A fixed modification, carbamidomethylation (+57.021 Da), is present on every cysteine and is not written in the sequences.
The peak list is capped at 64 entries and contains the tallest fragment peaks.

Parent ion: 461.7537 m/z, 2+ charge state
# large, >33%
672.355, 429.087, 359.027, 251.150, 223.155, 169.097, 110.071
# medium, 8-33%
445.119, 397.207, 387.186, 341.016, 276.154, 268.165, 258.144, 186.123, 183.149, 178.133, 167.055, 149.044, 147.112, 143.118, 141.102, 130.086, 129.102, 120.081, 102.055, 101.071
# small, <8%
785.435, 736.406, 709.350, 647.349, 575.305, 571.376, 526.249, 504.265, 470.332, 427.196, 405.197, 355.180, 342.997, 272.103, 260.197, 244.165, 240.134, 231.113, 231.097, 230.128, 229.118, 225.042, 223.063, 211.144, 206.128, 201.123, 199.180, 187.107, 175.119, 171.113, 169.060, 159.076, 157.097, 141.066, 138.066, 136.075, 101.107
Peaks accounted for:
ion	m/z
y1	147.11
y2	276.15
y3	405.20
y4	504.27
y5	575.31
y6	672.36
y7	785.44
b2	251.15
b6	647.35
y1-H2O	129.10
y1-NH3	130.09
y2-H2O	258.14
y3-H2O	387.19
a2	223.16
int PA-CO	141.10
int AV-CO	143.12
int PA	169.10
int AV	171.11
int LP-CO	183.15
int VE-CO	201.12
int LP	211.14
int VE	229.12
int PAV	268.17
int PAVE	397.21
int PAVEE	526.25
immonium K	101.11
immonium E	102.06
immonium H	110.07
Ranking:
  HLPAVEEK | 99%
Modifications: none
Elemental formula: C41H67N11O13
Monoisotopic mass: 921.4920 Da
Share of listed intensity explained: 58%
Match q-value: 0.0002
Order not fixed by the main ion series: none

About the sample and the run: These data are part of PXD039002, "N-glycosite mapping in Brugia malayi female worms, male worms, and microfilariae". Species: Brugia malayi. Sample details: material: whole worms; time: adult male; treatment: PNGase F deglycosylation in 18O water; extract: total tryptic peptides (no enrichment). The digest was prepared with trypsin. Data acquired on Q Exactive.